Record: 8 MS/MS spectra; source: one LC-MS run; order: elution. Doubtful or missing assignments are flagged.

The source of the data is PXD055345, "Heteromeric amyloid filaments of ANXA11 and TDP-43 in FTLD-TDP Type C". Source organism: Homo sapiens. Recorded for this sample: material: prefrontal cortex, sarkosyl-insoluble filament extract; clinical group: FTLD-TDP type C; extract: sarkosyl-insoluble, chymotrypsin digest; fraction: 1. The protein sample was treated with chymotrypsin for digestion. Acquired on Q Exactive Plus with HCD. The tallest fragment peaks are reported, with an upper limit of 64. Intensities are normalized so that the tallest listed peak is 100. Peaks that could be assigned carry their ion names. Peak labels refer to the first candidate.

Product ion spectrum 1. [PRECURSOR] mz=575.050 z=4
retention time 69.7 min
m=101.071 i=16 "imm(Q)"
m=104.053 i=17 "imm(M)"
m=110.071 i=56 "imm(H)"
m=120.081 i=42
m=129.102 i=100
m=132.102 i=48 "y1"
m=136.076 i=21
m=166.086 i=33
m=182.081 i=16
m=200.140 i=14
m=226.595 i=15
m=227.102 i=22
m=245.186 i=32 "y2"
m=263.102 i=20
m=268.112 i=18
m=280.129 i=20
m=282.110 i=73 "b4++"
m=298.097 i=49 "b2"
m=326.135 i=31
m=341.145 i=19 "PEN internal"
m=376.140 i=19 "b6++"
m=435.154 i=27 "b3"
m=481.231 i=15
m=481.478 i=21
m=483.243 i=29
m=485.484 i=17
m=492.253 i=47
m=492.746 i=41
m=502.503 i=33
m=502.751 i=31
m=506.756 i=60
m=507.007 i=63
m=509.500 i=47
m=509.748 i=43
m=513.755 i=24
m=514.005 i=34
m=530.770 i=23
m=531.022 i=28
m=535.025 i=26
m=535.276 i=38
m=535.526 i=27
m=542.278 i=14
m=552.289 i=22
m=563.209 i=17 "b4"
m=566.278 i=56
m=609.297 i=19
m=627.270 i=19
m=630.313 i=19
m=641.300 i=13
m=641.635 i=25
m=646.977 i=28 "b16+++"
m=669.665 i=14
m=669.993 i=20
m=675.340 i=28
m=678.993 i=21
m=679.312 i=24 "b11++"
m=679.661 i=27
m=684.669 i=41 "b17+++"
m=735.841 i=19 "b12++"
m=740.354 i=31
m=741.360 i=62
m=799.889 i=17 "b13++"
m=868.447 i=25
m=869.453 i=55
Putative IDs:
1) HC(+57.02)HQMGVVHRDLKPENLLL selected as M+1 - 0.98
Calculated monoisotopic mass: 2295.1729 Da; Intensity explained: 26%

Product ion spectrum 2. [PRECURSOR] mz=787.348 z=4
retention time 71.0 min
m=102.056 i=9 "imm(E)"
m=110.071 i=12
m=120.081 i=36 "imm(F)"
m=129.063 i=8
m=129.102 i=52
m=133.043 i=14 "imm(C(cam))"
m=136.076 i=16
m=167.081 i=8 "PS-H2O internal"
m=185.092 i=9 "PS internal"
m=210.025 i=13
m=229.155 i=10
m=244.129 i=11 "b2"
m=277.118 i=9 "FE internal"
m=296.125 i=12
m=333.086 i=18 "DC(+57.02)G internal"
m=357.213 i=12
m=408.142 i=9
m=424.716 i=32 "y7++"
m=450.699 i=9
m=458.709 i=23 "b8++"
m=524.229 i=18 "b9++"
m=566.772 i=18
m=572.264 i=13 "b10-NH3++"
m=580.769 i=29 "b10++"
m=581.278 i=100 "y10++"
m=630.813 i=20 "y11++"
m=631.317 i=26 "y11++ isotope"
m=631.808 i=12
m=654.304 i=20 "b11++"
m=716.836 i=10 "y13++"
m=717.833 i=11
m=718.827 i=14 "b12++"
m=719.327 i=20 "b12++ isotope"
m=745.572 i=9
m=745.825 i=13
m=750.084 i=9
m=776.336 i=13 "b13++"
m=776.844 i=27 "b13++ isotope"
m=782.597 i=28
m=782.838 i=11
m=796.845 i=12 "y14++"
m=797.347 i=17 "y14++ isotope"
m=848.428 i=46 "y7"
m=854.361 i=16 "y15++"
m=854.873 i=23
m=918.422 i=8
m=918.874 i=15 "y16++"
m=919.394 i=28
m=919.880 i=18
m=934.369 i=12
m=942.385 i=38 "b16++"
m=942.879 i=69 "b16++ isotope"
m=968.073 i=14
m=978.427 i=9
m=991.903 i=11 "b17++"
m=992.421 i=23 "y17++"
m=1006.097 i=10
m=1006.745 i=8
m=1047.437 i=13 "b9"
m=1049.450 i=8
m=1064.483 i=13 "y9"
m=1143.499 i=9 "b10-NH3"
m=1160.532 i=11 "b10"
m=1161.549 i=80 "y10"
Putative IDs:
1) KDSAQRDDMIFEDC(+57.02)GDVPSEPKERGDF selected as M+3 - 0.90
Calculated monoisotopic mass: 3142.3608 Da; Intensity explained: 68%; Protein match: Sodium/potassium-transporting ATPase subunit beta-1 (ATP1B1, P05026)

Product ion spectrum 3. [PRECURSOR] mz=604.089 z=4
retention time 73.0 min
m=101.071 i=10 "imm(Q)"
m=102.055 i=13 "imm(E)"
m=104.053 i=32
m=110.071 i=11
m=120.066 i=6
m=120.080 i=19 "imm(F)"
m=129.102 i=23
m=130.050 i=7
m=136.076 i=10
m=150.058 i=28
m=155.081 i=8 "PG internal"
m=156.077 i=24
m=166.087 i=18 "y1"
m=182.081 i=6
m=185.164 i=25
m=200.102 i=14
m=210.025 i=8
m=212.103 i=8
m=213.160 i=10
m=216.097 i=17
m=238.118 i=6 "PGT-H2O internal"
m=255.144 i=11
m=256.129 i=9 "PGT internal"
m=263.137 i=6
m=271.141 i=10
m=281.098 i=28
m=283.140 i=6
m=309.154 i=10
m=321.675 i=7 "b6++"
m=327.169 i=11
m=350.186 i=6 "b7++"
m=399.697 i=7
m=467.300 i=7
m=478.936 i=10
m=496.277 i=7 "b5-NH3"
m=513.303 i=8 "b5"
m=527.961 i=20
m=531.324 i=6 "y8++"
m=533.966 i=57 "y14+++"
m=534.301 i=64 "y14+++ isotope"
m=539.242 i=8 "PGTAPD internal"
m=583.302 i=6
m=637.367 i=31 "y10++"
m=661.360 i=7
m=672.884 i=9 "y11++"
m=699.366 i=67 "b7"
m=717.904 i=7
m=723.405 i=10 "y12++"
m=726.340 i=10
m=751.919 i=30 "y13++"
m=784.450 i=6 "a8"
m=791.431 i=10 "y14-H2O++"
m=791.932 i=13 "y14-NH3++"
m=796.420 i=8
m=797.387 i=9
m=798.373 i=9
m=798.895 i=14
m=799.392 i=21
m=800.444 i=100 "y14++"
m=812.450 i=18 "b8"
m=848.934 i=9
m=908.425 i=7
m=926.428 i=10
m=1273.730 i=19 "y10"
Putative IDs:
1) KTSPVEGLPGTAPDLEKRKQIF selected as M+2 - 0.90
Calculated monoisotopic mass: 2410.3220 Da; Intensity explained: 54%; Protein match: Plasma membrane calcium-transporting ATPase 2 (ATP2B2, Q01814)

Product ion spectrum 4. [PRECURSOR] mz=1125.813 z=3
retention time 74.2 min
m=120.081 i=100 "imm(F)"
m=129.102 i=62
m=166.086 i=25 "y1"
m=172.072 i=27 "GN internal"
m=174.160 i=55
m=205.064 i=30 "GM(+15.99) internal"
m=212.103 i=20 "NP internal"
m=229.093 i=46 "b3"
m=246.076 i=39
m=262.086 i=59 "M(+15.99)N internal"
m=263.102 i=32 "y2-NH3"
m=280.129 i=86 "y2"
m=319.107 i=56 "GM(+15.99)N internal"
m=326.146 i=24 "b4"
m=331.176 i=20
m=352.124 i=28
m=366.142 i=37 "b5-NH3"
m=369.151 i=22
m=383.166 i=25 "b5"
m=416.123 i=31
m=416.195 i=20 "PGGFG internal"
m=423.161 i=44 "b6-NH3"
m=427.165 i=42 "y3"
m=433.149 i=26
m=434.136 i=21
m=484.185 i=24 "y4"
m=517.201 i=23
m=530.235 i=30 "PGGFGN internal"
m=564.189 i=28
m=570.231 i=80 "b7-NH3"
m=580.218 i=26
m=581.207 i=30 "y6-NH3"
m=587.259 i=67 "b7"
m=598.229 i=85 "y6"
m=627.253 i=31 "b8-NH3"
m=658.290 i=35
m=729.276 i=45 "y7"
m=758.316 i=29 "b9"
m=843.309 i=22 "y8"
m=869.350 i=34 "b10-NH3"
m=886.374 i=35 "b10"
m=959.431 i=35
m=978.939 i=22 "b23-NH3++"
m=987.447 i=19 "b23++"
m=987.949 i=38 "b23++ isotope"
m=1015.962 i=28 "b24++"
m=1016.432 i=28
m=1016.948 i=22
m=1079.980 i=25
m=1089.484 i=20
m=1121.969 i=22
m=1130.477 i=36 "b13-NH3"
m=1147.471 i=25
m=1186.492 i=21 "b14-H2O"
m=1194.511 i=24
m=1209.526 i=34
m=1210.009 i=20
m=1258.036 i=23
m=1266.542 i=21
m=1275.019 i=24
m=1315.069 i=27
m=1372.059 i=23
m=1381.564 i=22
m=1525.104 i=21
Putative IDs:
1) GGNPGGFGNQGGFGNSRGGGAGLGNNQGSNMGGGM(+15.99)NF selected as M+2 - 0.80

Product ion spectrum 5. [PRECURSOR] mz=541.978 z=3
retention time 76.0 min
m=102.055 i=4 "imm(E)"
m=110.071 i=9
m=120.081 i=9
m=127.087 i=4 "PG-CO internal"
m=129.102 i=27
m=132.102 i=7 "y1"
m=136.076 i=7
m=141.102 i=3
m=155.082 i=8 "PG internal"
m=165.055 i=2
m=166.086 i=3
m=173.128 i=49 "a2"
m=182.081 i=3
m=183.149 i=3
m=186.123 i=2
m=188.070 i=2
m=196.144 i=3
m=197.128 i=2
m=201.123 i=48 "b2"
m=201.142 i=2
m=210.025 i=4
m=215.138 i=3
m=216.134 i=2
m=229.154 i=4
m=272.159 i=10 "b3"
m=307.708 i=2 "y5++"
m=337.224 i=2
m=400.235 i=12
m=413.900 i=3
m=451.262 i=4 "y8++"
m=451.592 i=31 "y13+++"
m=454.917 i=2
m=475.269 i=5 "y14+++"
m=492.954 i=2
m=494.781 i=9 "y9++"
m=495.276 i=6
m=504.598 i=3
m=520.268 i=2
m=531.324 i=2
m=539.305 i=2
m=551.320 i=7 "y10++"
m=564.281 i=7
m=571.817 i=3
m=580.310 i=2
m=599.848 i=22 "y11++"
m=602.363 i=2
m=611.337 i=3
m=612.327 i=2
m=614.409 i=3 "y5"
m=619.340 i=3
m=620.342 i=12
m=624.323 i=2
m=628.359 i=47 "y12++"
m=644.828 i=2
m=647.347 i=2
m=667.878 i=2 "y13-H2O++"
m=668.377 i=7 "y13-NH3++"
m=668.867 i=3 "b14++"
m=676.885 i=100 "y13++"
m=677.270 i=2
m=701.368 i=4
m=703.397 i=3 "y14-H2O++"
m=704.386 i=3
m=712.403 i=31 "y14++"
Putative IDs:
1) SLAPGPISGTEGLRRL - 0.99
Calculated monoisotopic mass: 1622.9104 Da; Intensity explained: 70%; Protein match: Peroxisomal 2,4-dienoyl-CoA reductase [(3E)-enoyl-CoA-producing] (DECR2, Q9NUI1)

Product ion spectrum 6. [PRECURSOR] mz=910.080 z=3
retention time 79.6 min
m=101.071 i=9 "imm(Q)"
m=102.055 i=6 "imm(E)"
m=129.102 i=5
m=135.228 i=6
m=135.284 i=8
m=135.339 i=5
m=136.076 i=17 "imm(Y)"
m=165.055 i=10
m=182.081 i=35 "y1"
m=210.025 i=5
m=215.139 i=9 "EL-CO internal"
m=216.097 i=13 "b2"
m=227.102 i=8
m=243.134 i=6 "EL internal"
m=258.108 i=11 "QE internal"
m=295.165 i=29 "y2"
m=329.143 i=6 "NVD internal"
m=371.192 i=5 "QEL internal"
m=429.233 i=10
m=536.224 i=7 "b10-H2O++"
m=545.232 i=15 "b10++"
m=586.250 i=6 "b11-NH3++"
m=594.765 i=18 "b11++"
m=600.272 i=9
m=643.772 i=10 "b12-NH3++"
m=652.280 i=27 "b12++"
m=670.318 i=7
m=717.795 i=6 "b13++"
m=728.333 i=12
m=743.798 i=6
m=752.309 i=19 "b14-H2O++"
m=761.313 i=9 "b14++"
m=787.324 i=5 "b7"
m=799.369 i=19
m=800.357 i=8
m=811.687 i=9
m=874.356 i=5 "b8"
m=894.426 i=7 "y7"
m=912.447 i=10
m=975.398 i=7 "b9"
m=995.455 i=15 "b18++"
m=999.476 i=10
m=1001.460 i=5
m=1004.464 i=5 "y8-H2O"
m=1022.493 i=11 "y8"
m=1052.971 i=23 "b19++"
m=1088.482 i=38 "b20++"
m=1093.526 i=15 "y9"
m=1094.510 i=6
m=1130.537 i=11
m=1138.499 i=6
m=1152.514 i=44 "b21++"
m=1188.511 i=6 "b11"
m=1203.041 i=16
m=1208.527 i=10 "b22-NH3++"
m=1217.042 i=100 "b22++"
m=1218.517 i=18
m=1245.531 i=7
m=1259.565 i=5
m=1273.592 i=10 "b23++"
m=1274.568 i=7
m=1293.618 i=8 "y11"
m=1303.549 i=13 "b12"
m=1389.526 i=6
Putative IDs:
1) SQGNRDESTNVDMSLAQRDAQELY selected as M+1 - 0.99
Calculated monoisotopic mass: 2726.2202 Da; Intensity explained: 72%; Protein match: Annexin A11 (ANXA11, P50995)

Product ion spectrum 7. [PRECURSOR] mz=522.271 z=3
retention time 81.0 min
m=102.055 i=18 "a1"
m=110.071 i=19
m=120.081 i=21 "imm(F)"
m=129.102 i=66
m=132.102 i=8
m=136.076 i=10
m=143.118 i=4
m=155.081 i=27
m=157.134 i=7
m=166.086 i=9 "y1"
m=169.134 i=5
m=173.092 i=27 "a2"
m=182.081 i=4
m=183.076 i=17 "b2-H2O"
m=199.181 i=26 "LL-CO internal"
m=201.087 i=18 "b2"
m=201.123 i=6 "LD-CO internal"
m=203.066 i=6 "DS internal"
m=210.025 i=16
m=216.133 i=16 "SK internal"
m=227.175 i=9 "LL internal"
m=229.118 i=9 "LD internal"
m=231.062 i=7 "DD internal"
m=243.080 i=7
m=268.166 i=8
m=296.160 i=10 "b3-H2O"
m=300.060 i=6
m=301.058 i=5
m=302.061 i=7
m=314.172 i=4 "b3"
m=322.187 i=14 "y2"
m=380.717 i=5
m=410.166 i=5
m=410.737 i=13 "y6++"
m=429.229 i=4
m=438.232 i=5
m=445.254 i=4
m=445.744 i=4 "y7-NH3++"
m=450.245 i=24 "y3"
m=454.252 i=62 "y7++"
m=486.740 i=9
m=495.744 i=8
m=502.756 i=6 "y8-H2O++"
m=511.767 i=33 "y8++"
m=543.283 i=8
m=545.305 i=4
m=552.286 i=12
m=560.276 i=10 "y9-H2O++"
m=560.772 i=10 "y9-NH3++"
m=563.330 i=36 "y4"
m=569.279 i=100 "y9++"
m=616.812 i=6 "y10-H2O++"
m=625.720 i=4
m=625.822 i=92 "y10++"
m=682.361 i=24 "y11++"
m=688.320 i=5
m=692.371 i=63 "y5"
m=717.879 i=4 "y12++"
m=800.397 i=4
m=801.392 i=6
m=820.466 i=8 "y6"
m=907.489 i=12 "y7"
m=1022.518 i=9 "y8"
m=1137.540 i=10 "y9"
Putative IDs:
1) EALLDDSKELQRF selected as M+1 - 0.99
Calculated monoisotopic mass: 1562.7940 Da; Intensity explained: 72%; Protein match: Ubiquitin thioesterase OTUB1 (OTUB1, Q96FW1)

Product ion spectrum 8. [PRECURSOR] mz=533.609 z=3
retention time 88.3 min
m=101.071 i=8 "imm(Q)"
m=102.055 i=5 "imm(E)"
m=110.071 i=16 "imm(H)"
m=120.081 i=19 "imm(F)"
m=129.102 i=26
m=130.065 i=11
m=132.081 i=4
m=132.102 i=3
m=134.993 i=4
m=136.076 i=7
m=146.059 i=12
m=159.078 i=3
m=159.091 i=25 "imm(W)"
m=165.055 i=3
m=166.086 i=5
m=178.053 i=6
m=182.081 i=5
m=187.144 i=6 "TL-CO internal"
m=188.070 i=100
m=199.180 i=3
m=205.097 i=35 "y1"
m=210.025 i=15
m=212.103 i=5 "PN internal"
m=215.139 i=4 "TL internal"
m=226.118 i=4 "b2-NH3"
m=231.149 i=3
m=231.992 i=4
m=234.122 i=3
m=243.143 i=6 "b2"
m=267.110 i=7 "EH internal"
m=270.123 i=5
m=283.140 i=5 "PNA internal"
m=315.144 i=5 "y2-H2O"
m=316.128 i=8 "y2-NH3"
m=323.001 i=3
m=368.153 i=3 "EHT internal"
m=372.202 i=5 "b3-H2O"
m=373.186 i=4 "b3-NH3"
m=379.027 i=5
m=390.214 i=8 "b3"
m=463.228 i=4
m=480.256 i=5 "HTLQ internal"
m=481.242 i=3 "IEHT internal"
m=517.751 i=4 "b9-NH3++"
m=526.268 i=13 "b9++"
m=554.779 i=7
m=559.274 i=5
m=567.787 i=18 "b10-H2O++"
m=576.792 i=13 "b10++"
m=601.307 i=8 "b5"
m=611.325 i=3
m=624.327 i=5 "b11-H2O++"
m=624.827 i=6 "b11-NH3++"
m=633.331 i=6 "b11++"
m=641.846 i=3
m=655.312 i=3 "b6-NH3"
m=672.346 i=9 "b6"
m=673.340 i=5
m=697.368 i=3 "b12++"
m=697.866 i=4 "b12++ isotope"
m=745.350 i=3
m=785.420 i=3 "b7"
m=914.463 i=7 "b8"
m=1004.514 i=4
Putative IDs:
1) KNFPNAIEHTLQW selected as M+1 - 0.99
Calculated monoisotopic mass: 1596.8049 Da; Intensity explained: 52%; Protein match: Ubiquitin-like modifier-activating enzyme 1 (UBA1, P22314)